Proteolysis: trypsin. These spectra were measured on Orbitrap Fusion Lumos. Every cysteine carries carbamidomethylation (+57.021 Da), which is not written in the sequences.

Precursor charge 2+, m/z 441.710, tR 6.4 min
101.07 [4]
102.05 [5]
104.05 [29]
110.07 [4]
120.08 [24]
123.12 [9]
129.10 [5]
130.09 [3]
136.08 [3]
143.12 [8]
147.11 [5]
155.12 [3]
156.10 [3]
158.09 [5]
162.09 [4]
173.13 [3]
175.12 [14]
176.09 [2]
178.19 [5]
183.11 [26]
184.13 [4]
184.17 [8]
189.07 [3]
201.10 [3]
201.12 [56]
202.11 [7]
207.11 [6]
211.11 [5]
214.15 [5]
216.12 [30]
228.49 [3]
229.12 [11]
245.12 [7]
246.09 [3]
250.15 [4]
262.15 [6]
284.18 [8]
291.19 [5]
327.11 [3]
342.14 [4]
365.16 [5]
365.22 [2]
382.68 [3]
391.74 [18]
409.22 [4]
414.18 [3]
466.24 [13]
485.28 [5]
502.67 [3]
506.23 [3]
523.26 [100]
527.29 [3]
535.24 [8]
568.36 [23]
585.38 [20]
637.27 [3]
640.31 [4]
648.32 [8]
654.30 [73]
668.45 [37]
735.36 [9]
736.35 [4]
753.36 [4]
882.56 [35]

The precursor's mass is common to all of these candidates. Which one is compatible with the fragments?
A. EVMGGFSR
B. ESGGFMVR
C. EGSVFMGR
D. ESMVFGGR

EVMGGFSR, listed as A.

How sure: very strong
Marked peaks: [(102.05, "a1"), (104.05, "immonium M"), (120.08, "immonium F"), (158.09, "y1-NH3"), (175.12, "y1"), (189.07, "int. MG"), (201.12, "a2"), (211.11, "b2-H2O"), (229.12, "b2"), (245.12, "y2-NH3"), (246.09, "int. MGG"), (262.15, "y2"), (342.14, "b3-H2O"), (409.22, "y3"), (466.24, "y4"), (506.23, "y5-NH3"), (523.26, "y5"), (637.27, "y6-NH3"), (654.30, "y6"), (735.36, "y7-H2O"), (753.36, "y7")]